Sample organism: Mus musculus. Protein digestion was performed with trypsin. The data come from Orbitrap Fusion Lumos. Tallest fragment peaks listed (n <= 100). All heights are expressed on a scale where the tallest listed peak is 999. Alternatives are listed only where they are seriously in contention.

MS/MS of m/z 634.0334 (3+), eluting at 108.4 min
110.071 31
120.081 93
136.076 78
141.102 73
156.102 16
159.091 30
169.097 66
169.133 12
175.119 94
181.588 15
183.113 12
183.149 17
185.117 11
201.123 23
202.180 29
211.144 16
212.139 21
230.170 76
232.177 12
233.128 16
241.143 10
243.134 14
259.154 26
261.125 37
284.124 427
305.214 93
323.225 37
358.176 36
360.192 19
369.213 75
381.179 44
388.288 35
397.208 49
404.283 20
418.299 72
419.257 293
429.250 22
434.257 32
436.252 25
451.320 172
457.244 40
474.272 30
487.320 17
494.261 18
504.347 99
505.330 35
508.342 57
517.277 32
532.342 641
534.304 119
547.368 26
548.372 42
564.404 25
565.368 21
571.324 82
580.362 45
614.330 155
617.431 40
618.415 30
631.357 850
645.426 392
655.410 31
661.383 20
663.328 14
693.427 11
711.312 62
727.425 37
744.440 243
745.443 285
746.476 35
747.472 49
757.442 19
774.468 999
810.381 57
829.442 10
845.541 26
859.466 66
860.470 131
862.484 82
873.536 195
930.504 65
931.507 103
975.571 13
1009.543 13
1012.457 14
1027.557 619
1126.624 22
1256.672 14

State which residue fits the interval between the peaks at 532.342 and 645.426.
The gap is 113.084, which matches leucine or isoleucine (L/I), residue mass 113.084.

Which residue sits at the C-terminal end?
The residue is arginine (R).

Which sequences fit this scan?
1. [TMTpro]-NLLEVPADLPPYVR 99%

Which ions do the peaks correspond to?
136.08 = Imm-Y, 141.10 = internal PA-CO, 169.10 = internal PA, 175.12 = y1, 183.15 = internal LP-CO, 211.14 = internal LP, 233.13 = internal PY-CO, 243.13 = internal LE, 261.13 = internal PY, 284.12 = internal PAD, 305.21 = whole tag, 358.18 = internal PPY, 360.19 = internal PYV, 397.21 = internal EVPA, 419.26 = b1, 457.24 = y8-NH3^2+, 494.26 = internal PADLP, 504.35 = a2, 517.28 = y4-NH3, 532.34 = b2, 534.30 = y4, 614.33 = y5-NH3, 617.43 = a3, 631.36 = y5, 645.43 = b3, 744.44 = y6, 746.48 = a4, 757.44 = b4-NH3, 774.47 = b4, 845.54 = a5, 859.47 = y7, 873.54 = b5, 930.50 = y8, 1009.54 = y9-H2O, 1027.56 = y9, 1126.62 = y10